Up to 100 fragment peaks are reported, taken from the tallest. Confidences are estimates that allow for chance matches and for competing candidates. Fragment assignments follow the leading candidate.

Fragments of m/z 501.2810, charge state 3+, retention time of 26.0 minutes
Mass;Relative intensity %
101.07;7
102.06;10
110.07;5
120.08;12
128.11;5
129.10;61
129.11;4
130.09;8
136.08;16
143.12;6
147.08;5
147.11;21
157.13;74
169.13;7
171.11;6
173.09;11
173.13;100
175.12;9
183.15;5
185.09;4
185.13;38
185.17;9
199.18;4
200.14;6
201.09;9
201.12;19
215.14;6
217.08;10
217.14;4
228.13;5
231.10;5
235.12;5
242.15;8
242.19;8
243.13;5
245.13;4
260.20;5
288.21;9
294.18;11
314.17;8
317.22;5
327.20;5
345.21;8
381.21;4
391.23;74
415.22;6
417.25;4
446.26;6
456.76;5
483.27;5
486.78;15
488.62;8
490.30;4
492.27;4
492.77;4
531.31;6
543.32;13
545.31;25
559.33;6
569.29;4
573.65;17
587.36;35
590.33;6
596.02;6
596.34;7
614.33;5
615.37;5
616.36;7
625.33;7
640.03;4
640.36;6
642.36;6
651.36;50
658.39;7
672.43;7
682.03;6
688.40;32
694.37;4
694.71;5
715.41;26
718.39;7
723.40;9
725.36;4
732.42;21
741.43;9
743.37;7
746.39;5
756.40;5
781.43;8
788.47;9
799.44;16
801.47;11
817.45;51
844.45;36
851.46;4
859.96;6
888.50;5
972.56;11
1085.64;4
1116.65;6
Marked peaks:
Imm-E: 102.06
Imm-R: 129.11
a2: 173.13
y1: 175.12
b2: 201.12
internal GIG: 228.13
internal IGA: 242.15
y2: 288.21
internal AEL: 314.17
y3: 417.25
y9^2: 486.78
y10^2: 543.32
y5: 545.31
y12-H2O^2: 642.36
y12^2: 651.36
b6: 658.39
y7: 715.41
b8: 844.45
y9: 972.56
y10: 1085.64
Proposed sequence: SISELKEGIGAELR
Probability: 99%
Competing matches: none in contention
Modifications: none
Share of listed intensity explained: 30%
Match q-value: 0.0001
Protein's organism: Methanococcus maripaludis

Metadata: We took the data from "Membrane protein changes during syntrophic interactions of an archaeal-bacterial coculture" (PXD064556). The study's record names Nitratidesulfovibrio vulgaris str. Hildenborough and Methanococcus maripaludis S2. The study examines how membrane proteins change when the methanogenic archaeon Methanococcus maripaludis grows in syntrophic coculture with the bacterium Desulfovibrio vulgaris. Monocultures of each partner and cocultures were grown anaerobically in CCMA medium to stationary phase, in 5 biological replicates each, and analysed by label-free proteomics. Sample conditions: treatment: monoculture; material: whole cells; medium: CCMA medium, anaerobic, 37 °C; time: stationary phase. Enzyme: trypsin. How were the spectra acquired? On Orbitrap Exploris 480, using HCD.